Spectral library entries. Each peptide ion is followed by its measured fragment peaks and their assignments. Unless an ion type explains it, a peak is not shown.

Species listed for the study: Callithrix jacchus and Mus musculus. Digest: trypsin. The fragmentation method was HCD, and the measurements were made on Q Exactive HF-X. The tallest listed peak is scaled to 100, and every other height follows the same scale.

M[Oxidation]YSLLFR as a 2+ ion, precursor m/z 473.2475
86.097 / 100.00 imm(L/I), 104.053 / 3.34 imm(M), 112.087 / 5.12 imm(R-NH3), 120.081 / 63.33 imm(F), 136.076 / 52.49 imm(Y),
158.092 / 6.92 y1-NH3, 175.119 / 19.69 y1, 283.111 / 9.70 a2, 322.188 / 5.45 y2, 435.271 / 5.31 y3,
441.250 / 2.93 precursor-CH4SO 2+, 548.354 / 3.82 y4, 635.389 / 8.01 y5
Est. probability: 0.99

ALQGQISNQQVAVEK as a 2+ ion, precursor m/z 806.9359
129.102 / 58.43 y1-H2O, 130.086 / 23.31 y1-NH3, 147.112 / 40.70 y1, 157.133 / 71.66 a2, 185.128 / 51.88 b2,
258.145 / 36.11 y2-H2O, 276.155 / 48.05 y2, 313.186 / 30.91 b3, 314.145 / 41.43 internal QGQ, 357.215 / 48.92 y3-H2O,
370.208 / 20.47 b4, 375.222 / 21.06 y3, 446.260 / 59.84 y4, 470.236 / 21.55 internal NQQV, 498.263 / 22.65 b5,
545.326 / 27.61 y5, 915.478 / 19.69 y8, 1002.519 / 100.00 y9, 1115.598 / 47.41 y10, 1300.683 / 43.20 y12
Est. probability: 0.99

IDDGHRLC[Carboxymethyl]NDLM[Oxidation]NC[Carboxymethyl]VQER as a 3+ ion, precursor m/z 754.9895
175.119 / 42.70 y1, 201.123 / 34.69 a2, 229.118 / 25.94 b2, 304.162 / 12.10 y2, 432.220 / 33.77 y3,
531.288 / 33.47 y4, 541.737 / 10.02 b9 2+, 599.249 / 75.68 b10 2+, 655.797 / 13.10 b11 2+, 692.303 / 39.14 y5,
694.329 / 16.48 b6, 729.311 / 10.05 b12 2+, 789.319 / 11.72 y6-NH3, 806.344 / 100.00 y6, 889.382 / 47.34 y7-CH4SO,
953.376 / 45.71 y7, 1002.465 / 18.30 y8-CH4SO, 1043.435 / 9.25 y17-CH4SO 2+, 1075.429 / 11.74 y17 2+, 1082.456 / 11.03 b9,
1197.499 / 35.45 b10
Est. probability: 0.99